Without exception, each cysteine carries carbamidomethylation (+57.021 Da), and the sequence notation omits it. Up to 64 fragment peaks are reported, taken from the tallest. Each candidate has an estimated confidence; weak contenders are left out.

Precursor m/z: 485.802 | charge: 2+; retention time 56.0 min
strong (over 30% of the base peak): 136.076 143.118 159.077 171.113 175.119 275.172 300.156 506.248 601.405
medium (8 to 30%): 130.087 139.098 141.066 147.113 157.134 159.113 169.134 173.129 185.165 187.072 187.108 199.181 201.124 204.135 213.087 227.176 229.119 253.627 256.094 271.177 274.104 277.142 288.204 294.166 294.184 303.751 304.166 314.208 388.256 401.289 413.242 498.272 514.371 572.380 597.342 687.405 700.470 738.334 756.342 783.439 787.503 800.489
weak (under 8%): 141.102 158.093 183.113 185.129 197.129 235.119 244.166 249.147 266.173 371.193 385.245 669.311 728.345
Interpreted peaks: 147.11: y1 +K | 204.14: y2 +G | 275.17: y3 +A | 388.26: y4 +L | 572.38: y6 +AL | 687.41: y7 +D | 800.49: y8 +L | 171.11: b2 +AV | 130.09: y1-NH3 | 187.11: y2-NH3 | 143.12: a2 | 300.16: internal LDA | 413.24: internal LDAL
Possible sequences:
1. AVLDALLAGK (0.99)
Mods: none; Molecular formula: C44H79N11O13; Theoretical neutral mass: 969.5859 Da; Explained intensity: 33%; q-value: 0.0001; Protein match: Microtubule associated protein 1S (MAP1S, F7CBN7); Taxon: Equus caballus; Observed mass: 969.589 Da; Residues whose order the peaks leave open: A1-V2, A5-L6
Probably mixed in: RHPDYSVSLLLR (3+, m/z 485.94): 175.12: y1 | 288.20: y2 | 294.17: b2 | 401.29: y3 | 506.25: b4 | 514.37: y4 | 601.41: y5 | 669.31: b5 | 700.47: y6 | 756.34: b6 | 787.50: y7

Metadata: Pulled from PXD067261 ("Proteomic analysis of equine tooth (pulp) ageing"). Material from Equus caballus was analysed. Enzyme: trypsin. Mass spectrometer: Q Exactive HF.